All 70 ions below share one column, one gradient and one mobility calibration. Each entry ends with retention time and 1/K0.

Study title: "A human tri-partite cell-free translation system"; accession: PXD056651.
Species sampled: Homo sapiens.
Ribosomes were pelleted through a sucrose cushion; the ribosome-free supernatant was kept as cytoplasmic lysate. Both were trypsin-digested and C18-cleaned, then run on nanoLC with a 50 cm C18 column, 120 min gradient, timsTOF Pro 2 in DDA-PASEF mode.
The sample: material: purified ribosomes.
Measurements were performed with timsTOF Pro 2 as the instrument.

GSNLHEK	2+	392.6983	1.1	0.740
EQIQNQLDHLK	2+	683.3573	39.2	0.973
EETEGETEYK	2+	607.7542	12.8	0.873
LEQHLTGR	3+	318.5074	12.7	0.683
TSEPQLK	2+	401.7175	15.6	0.746
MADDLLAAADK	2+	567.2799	57.0	0.868
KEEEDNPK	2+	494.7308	1.3	0.795
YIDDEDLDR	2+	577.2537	33.9	0.875
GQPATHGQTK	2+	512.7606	2.0	0.828
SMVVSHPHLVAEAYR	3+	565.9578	41.3	0.876
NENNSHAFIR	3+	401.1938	17.0	0.731
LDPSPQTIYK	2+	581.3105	44.8	0.879
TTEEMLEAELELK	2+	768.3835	79.6	1.015
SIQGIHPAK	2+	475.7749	15.6	0.804
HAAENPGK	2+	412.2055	1.0	0.729
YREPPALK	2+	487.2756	20.6	0.854
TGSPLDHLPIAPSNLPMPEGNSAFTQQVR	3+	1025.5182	96.8	1.035
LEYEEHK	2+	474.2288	10.8	0.801
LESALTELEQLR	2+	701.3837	83.3	0.998
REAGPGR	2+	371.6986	2.3	0.698
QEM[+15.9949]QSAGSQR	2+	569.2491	6.7	0.861
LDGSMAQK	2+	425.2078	13.1	0.737
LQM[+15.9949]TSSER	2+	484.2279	35.5	0.794
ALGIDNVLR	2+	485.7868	66.7	0.837
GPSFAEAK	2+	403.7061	20.1	0.740
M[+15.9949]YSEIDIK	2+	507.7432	39.1	0.820
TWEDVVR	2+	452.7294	45.6	0.816
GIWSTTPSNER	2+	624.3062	39.4	0.927
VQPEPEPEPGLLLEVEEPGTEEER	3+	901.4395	89.5	1.029
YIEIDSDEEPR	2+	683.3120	44.1	0.978
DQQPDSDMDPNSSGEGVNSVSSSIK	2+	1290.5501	52.0	1.265
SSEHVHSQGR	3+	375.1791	0.7	0.715
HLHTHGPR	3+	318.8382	2.8	0.672
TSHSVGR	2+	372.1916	2.2	0.719
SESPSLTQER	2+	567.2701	20.1	0.857
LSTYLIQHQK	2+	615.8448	33.7	0.947
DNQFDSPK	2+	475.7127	17.9	0.818
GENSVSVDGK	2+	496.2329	13.8	0.806
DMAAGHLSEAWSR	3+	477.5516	49.1	0.747
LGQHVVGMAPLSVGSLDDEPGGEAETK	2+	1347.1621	73.4	1.391
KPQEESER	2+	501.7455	2.1	0.804
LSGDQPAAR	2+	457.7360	10.9	0.768
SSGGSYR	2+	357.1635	4.1	0.683
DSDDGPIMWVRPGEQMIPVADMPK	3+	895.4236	101.2	0.975
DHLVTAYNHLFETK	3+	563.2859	58.2	0.858
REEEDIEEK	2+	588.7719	10.0	0.891
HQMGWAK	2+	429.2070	14.1	0.776
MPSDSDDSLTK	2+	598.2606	24.4	0.877
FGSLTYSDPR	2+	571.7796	45.1	0.898
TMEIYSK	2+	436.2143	27.2	0.786
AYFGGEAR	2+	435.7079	23.3	0.791
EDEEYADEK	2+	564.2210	12.1	0.847
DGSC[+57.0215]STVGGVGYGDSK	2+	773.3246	29.2	0.972
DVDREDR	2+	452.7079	7.2	0.755
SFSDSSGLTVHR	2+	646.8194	31.8	0.947
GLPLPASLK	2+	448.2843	60.5	0.805
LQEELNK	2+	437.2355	17.5	0.765
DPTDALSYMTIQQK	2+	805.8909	75.5	1.096
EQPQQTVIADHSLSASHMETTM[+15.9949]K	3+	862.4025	42.0	1.035
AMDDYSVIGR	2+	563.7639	48.6	0.869
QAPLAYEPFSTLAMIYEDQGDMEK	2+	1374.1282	104.7	1.351
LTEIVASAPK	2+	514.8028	41.8	0.876
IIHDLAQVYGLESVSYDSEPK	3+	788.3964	78.4	1.046
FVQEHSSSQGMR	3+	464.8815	12.7	0.728
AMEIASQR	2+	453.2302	20.6	0.800
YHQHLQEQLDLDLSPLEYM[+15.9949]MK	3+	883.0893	81.3	0.982
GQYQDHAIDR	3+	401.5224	13.0	0.733
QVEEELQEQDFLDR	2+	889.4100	66.4	1.090
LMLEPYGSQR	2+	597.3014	52.3	0.911
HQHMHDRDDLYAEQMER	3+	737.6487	20.3	0.914